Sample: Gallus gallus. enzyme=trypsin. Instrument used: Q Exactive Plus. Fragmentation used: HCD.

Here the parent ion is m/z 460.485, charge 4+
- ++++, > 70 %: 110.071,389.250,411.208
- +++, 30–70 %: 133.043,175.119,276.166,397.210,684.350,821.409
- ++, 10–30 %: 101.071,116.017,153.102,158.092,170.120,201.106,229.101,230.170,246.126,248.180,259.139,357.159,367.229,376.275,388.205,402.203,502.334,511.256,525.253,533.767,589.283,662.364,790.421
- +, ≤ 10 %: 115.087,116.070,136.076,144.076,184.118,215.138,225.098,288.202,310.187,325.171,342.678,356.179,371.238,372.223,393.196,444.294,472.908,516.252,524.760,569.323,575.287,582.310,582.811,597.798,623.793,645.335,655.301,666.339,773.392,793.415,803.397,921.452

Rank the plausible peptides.
(+229.16)-HTTDHPMQC(+57.02)ILTR [high, 99%]

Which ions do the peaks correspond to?
101.071 imm. Q
110.071 imm. H
133.043 imm. C(cam)
158.092 y_1-NH3
175.119 y_1
184.118 b_1++
201.106 internal-PM-CO
215.138 internal-LT
229.101 internal-PM
230.170 whole tag
259.139 y_2-NH3
276.166 y_2
342.678 b_4++
357.159 internal-PMQ
367.229 b_1
371.238 y_3-H2O
372.223 y_3-NH3
389.250 y_3
393.196 b_8+++
402.203 b_5-H2O++
411.208 b_5++
502.334 y_4
516.252 b_7-H2O++
525.253 b_7++
569.323 b_3
589.283 b_8++
645.335 y_5-NH3
662.364 y_5
666.339 b_4-H2O
684.350 b_4
773.392 y_6-NH3
790.421 y_6
793.415 a_5
803.397 b_5-H2O
821.409 b_5

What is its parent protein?
E3 ubiquitin-protein ligase KCMF1 (KCMF1, A0A8V0YDR9), residues 46 to 58 (not unique: other genes encoding it, 1).

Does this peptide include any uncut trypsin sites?
No site was missed.

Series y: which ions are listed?
y1, y2, y3, y4, y5 and y6.

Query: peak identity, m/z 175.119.
m/z 175.119: y_1, the last residue (R), charge 1+.